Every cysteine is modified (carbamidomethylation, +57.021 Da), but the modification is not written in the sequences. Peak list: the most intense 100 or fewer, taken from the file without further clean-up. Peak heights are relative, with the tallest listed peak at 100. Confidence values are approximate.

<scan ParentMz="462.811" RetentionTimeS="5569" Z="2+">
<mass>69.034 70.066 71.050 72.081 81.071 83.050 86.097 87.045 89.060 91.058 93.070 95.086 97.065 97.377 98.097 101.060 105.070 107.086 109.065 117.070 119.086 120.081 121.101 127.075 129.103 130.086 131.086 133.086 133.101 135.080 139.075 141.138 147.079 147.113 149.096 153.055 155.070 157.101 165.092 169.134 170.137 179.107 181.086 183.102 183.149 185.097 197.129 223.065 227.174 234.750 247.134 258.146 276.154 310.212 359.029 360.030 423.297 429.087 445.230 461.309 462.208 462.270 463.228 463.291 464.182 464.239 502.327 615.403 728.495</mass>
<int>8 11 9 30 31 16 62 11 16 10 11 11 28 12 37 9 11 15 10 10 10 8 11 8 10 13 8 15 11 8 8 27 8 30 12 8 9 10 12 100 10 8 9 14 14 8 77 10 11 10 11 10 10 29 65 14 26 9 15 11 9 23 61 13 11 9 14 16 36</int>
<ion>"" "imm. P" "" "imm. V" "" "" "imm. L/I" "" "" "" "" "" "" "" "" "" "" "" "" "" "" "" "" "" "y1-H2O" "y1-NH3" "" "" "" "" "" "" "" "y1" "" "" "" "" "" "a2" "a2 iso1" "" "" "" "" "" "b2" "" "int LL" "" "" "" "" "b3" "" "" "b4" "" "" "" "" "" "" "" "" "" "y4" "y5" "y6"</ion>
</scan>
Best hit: VPLLEILK, probability 98%
PTMs: none
Calculated monoisotopic mass: 923.6056 Da
Matched intensity: 38%
Cleavages seen: 4 of 7
Order taken from the database: V1-P2, E5-L7

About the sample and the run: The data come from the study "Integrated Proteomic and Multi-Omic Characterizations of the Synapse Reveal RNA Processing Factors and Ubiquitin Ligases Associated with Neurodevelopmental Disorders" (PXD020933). Organisms in this study: Homo sapiens and Mus musculus. Digestion protease: trypsin. The spectra come from Q Exactive, and fragmentation was by HCD.